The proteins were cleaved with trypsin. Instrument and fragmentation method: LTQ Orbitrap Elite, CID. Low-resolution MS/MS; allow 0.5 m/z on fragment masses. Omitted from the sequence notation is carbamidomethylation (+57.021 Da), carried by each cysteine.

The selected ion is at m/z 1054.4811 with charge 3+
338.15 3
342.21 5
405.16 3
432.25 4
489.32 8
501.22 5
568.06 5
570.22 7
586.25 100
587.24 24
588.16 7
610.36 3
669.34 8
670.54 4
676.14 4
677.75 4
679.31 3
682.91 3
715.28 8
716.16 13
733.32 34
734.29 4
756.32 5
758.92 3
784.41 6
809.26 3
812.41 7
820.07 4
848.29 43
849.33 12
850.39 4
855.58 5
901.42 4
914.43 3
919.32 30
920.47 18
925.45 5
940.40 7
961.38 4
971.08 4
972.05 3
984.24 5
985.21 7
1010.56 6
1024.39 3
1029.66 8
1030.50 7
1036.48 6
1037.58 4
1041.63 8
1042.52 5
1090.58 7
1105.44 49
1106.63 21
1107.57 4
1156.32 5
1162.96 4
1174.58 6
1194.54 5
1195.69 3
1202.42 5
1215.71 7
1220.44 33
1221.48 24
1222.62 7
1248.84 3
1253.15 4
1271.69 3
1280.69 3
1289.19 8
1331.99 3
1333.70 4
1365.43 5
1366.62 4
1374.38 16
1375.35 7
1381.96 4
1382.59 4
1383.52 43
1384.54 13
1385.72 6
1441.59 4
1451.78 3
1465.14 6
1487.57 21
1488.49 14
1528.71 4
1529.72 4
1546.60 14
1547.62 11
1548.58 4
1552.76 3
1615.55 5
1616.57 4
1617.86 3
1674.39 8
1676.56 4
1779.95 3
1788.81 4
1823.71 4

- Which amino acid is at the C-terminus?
  Arginine, i.e. R.

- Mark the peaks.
  432.25 y4, 489.32 y5, 586.25 y6, 733.32 y7, 848.29 y8, 919.32 y9, 1105.44 y11, 1220.44 y12, 1383.52 y13, 1546.60 y14, 812.41 b7, 1174.58 b10, 1374.38 b12, 1487.57 b13, 715.28 y7-H2O, 901.42 y9-H2O, 1202.42 y12-H2O, 587.24 y6 isotope, 734.29 y7 isotope, 849.33 y8 isotope, 920.47 y9 isotope, 1106.63 y11 isotope, 1221.48 y12 isotope, 1375.35 b12 isotope, 1384.54 y13 isotope, 1488.49 b13 isotope, 1547.62 y14 isotope

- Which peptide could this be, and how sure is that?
  1. YAPDEVHTFNSLLQYYDGEADM[Oxidation]PGGLSR	99%

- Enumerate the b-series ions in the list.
  b7, b10, b12 and b13.

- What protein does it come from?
  Fe(3+) dicitrate transport protein FecA (fecA, P13036), residues 322 to 349.